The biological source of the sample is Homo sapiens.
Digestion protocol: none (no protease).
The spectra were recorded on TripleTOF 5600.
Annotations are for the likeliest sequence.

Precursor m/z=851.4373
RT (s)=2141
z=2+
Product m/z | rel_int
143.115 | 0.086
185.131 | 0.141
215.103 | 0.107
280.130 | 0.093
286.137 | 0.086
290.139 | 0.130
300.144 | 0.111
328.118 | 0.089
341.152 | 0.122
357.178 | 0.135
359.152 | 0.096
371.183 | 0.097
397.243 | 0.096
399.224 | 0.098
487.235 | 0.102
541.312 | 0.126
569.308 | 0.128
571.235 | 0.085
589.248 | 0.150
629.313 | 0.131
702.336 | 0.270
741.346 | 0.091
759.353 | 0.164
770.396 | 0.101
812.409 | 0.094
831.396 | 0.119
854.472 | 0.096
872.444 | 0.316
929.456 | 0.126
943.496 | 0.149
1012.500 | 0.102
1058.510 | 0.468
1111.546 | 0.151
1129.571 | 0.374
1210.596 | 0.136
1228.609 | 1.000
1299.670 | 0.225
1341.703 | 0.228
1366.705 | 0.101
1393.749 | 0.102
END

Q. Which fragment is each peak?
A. [(290.139, "y3+"), (359.152, "b3+"), (589.248, "b5+"), (702.336, "b6+"), (759.353, "b7+"), (872.444, "b8+"), (943.496, "b9+"), (1058.510, "b10+"), (1129.571, "b11+"), (1228.609, "b12+"), (1341.703, "b13+"), (812.409, "y9-H2O+"), (341.152, "b3-H2O+"), (571.235, "b5-H2O+"), (741.346, "b7-H2O+"), (1111.546, "b11-H2O+"), (1210.596, "b12-H2O+"), (185.131, "internal-IA"), (215.103, "internal-VD"), (286.137, "internal-DAV"), (357.178, "internal-GIAD"), (399.224, "internal-DAVI")]

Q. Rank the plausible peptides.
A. {"DKDTELGIADAVIAVDG": 0.99}

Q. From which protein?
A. Probable carboxypeptidase X1 (CPXM1, Q96SM3), residues 631 to 647.